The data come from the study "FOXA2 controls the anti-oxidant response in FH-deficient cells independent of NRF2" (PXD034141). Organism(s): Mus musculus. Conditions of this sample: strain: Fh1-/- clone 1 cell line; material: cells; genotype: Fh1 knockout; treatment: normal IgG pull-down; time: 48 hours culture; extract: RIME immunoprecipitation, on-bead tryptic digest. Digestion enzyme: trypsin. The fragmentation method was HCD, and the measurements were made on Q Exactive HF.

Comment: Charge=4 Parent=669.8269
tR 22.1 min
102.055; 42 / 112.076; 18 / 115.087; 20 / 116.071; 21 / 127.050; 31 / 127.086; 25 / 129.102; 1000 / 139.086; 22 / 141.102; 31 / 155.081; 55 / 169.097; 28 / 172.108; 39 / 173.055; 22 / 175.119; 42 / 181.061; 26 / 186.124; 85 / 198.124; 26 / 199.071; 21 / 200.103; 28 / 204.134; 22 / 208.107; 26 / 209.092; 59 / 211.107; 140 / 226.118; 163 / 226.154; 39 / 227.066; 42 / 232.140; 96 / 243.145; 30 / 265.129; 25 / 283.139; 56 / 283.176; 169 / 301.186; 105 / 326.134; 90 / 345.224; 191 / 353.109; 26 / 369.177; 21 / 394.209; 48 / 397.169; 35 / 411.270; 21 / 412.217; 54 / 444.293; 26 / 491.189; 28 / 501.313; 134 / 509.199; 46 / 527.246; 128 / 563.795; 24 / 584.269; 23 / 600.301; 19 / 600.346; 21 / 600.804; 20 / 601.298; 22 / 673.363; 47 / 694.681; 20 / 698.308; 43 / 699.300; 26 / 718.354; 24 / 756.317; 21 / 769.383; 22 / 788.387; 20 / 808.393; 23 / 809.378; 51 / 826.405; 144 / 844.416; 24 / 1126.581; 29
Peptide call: LN[Ammonia-loss]DAQAPKEEDNNKPGKEDGNKPGK
Match confidence: 40%
Peaks accounted for: 204.134: y2 | 301.186: y3 | 600.346: y6 | 844.416: y8 | 1126.581: y11 | 563.795: y11++ | 211.107: b2 | 326.134: b3 | 397.169: b4 | 129.102: y1-H2O | 186.124: y2-H2O | 283.176: y3-H2O | 411.270: y4-H2O | 826.405: y8-H2O | 369.177: a4 | 102.055: imm. E